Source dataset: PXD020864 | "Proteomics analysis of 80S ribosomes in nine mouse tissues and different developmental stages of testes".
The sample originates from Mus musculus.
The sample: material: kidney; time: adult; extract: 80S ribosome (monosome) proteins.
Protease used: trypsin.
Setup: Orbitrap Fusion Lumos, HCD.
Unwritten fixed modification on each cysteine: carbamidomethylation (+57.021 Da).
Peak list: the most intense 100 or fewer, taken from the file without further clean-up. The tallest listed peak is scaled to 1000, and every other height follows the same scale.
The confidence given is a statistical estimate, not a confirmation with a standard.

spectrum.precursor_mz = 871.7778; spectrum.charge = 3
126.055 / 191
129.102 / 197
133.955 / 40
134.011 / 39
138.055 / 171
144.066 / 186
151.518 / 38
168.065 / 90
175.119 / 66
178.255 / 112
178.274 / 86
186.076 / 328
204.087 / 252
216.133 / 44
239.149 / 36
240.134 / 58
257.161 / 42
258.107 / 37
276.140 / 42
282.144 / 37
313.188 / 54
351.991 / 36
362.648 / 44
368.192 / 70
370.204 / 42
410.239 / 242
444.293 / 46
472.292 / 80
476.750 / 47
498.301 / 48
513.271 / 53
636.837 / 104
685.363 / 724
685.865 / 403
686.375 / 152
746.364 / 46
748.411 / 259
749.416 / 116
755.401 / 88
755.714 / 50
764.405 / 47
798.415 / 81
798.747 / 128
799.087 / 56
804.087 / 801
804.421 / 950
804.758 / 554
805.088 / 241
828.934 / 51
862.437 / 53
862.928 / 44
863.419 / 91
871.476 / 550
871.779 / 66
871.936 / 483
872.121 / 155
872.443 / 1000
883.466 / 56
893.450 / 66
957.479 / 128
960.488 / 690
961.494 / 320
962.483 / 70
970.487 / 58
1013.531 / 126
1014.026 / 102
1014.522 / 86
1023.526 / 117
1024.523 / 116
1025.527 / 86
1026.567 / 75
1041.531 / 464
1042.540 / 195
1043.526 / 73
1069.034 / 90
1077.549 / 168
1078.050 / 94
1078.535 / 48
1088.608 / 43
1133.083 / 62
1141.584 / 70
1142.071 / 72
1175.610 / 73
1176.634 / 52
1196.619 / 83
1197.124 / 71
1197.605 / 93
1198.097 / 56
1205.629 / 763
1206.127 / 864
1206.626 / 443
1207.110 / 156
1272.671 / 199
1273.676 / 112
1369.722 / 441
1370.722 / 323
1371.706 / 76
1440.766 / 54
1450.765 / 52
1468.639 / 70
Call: KQQLQEQSAPPSKPDGQLQFR, carrying O-linked sugar of composition HexNAc1 (+203.079 Da) at an undetermined site (0.90)
Annotation: {"138.055": "ox HexNAc fragment", "144.066": "ox HexNAc fragment", "168.065": "ox HexNAc-2H2O", "175.119": "y1", "186.076": "ox HexNAc-H2O", "204.087": "ox HexNAc", "216.133": "internal SK", "239.149": "b2-H2O", "240.134": "b2-NH3", "257.161": "b2", "258.107": "internal QE", "282.144": "internal PPS", "313.188": "internal PSK", "368.192": "b3-NH3", "410.239": "internal PPSK", "476.750": "b8-H2O++", "498.301": "b4", "636.837": "y11++", "685.363": "y12++", "685.865": "y12++ isotope", "748.411": "y6", "749.416": "y6 isotope", "755.401": "b6", "764.405": "y14++", "804.087": "Y0+++", "804.421": "Y0+++ isotope", "804.758": "Y0+++ 2nd isotope", "805.088": "Y0+++ 3rd isotope", "871.779": "p+++", "872.121": "p+++ isotope", "883.466": "b7", "960.488": "y8", "961.494": "y8 isotope", "970.487": "b8", "1013.531": "y18++", "1014.026": "y18++ isotope", "1014.522": "y18++ 2nd isotope", "1023.526": "b9-H2O", "1024.523": "b9-H2O isotope", "1025.527": "b9-H2O 2nd isotope", "1041.531": "b9", "1042.540": "b9 isotope", "1069.034": "y19-NH3++", "1077.549": "y19++", "1078.050": "y19++ isotope", "1133.083": "y20-NH3++", "1141.584": "y20++", "1175.610": "y10", "1205.629": "Y0++", "1206.127": "Y0++ isotope", "1206.626": "Y0++ 2nd isotope", "1272.671": "y11", "1273.676": "y11 isotope", "1369.722": "y12", "1370.722": "y12 isotope", "1440.766": "y13", "1450.765": "b13"}